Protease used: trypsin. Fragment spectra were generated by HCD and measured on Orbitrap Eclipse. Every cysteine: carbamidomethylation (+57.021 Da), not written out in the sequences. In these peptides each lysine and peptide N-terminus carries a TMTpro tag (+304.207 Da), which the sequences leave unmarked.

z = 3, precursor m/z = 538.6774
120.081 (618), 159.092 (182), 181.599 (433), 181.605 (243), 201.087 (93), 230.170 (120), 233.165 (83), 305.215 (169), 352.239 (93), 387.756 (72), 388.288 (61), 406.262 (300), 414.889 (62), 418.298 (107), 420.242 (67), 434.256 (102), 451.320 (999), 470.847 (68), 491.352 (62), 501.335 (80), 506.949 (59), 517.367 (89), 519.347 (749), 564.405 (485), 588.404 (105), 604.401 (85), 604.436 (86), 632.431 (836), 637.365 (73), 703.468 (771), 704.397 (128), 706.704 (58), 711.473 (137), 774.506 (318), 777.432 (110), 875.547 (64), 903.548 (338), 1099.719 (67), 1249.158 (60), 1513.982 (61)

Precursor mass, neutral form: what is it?
1613.010 Da [(m/z − 1.00728) × 3].

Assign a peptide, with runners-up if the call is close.
  TLLAAEFLK (confidence 99%)

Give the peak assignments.
120.081 imm F
201.087 int(AE)
305.215 tag ion
406.262 b1
451.320 y1
491.352 a2
501.335 b2-H2O
519.347 b2
564.405 y2
604.436 a3
632.431 b3
703.468 b4
711.473 y3
774.506 b5
903.548 b6